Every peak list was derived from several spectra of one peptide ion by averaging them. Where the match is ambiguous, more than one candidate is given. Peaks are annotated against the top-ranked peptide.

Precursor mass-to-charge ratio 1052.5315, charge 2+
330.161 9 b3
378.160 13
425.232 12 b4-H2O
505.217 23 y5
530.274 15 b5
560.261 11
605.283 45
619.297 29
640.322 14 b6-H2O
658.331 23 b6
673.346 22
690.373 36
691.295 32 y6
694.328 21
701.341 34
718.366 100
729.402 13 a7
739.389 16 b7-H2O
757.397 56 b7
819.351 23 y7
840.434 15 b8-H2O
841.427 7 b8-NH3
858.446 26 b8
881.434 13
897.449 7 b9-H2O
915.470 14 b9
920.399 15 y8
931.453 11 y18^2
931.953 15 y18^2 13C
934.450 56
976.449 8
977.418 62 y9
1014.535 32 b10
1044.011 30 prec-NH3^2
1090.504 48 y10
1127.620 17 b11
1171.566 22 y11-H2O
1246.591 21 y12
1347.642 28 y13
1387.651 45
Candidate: LESLSQVTGVLGTQWGDEGK
Match confidence: 99%
Modified residues: none
Elemental formula: C91H146N24O33
Theoretical neutral mass: 2103.0484 Da
Matched intensity: 58%
Cleavages seen: 13 of 19

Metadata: The sample originates from Zea mays. Peptide fragmentation: CID.